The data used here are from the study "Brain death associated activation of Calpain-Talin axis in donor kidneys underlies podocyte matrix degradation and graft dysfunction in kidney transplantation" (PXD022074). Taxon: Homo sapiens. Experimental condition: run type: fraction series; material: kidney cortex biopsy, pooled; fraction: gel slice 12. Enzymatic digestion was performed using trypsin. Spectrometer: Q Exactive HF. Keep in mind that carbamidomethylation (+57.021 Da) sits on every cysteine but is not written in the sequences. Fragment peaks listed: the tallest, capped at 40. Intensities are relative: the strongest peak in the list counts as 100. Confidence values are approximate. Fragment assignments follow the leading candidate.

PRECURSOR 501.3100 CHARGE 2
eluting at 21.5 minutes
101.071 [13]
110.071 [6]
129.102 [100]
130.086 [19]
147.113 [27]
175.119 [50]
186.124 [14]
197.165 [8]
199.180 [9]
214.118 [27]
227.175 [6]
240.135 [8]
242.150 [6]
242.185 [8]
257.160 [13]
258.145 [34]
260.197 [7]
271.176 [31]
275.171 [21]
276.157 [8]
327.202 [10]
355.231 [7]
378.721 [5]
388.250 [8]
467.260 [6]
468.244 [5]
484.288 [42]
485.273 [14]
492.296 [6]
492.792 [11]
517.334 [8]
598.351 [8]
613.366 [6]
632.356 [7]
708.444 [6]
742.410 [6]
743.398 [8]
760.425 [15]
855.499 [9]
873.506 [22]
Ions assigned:
129.102	y1-H2O
258.145	y2-H2O
147.113	y1
873.506	y7
130.086	y1-NH3
101.071	immonium Q
257.160	b2
492.792	precursor-NH3++
855.499	b7
276.157	y2
240.135	b2-NH3
708.444	b6-H2O
492.296	precursor-H2O++
613.366	b5
Interpretation: KQLRSIEK, 98%
Mods: none
Calculated monoisotopic mass: 1000.6029 Da
Matched intensity: 45%
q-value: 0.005
Species: Homo sapiens
Precursor neutral mass: 1000.605 Da
Residues the ladder does not order: L3-S5